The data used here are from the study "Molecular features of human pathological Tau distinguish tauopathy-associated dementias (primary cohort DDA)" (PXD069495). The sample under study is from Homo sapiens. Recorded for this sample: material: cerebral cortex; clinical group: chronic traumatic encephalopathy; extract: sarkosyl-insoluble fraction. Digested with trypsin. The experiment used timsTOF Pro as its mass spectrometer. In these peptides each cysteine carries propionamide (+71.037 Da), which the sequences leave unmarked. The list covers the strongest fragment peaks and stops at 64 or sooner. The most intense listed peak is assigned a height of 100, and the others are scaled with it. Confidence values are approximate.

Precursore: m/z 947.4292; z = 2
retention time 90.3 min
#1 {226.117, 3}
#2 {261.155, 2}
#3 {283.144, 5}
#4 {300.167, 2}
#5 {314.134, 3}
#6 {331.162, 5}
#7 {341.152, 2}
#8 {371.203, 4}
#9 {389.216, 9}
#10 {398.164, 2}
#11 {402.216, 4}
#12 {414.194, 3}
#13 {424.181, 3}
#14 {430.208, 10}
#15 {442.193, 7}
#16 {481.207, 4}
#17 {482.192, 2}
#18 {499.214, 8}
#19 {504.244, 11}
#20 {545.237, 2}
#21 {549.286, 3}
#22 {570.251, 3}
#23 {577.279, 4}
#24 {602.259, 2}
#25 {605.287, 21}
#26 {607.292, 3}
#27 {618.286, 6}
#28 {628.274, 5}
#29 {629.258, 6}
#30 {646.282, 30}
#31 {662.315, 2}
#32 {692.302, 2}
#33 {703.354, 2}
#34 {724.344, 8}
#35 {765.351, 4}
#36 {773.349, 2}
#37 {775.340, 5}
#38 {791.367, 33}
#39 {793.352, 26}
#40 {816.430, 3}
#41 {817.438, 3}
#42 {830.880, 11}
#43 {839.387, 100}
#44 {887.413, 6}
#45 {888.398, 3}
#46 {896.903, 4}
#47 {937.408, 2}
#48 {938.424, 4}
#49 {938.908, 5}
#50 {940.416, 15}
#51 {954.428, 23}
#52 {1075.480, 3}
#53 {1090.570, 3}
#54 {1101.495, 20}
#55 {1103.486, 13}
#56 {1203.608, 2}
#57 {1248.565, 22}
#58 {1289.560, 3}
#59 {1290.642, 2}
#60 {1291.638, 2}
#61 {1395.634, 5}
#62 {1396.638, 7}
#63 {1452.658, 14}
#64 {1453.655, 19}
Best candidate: TDPQGFFFYWTDQNK (firm)
Modifications: none; Elemental formula: C90H116N20O26; Theoretical neutral mass: 1892.8370 Da; Share of listed intensity explained: 88%; Backbone bonds with an ion: 13 of 14; Protein match: 1-phosphatidylinositol 4,5-bisphosphate phosphodiesterase beta-1 (PLCB1, Q9NQ66); Residues: 45-59; Observed mass: 1892.844 Da
Fragment assignments: 261.155 = y2, 389.216 = y3, 504.244 = y4, 605.287 = y5, 791.367 = y6, 954.428 = y7, 1101.495 = y8, 1248.565 = y9, 1395.634 = y10, 1452.658 = y11, 839.387 = y13^2, 896.903 = y14^2, 314.134 = b3, 442.193 = b4, 499.214 = b5, 646.282 = b6, 793.352 = b7, 940.416 = b8, 1103.486 = b9, 1289.560 = b10, 371.203 = y3-18, 773.349 = y6-18, 937.408 = y7-17, 830.880 = y13-17^2, 424.181 = b4-18, 481.207 = b5-18, 482.192 = b5-17, 628.274 = b6-18, 629.258 = b6-17, 775.340 = b7-18, 618.286 = a6, 765.351 = a7, 1075.480 = a9, 938.424 = prec-18^2, 938.908 = prec-17^2, 226.117 = int PQ, 398.164 = int DPQG, 430.208 = int PQGF, 577.279 = int PQGFF, 724.344 = int PQGFFF, 1396.638 = y10+i, 1453.655 = y11+i